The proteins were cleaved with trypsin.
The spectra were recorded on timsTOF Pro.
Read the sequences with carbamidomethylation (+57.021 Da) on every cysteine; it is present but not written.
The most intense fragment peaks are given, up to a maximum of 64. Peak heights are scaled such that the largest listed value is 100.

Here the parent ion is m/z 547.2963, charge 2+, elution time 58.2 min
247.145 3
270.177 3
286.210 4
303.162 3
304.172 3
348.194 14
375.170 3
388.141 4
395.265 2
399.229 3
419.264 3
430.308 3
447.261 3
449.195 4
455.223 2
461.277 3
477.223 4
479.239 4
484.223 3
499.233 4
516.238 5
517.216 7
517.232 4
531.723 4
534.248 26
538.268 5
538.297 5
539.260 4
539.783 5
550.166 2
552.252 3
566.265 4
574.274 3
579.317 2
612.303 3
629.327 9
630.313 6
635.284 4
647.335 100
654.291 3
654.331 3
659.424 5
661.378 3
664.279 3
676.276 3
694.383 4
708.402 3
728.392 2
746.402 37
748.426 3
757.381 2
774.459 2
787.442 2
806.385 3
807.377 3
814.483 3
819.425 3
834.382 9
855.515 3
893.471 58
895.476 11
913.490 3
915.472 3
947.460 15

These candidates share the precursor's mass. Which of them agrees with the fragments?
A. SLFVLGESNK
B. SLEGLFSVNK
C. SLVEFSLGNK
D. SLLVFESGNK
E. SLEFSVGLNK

Option A, SLFVLGESNK. Matching the b and y ions to the spectrum gives 7 for A, 3 for B, 1 for C, 2 for D and 1 for E.

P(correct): 0.99
Explained peaks: 477.223 is y(4); 534.248 is y(5); 647.335 is y(6); 893.471 is y(8); 348.194 is b(3); 447.261 is b(4); 746.402 is b(7); 516.238 is y(5)-H2O; 517.232 is y(5)-NH3; 629.327 is y(6)-H2O; 630.313 is y(6)-NH3; 728.392 is b(7)-H2O; 419.264 is a(4); 538.297 is precursor-H2O++; 247.145 is internal FV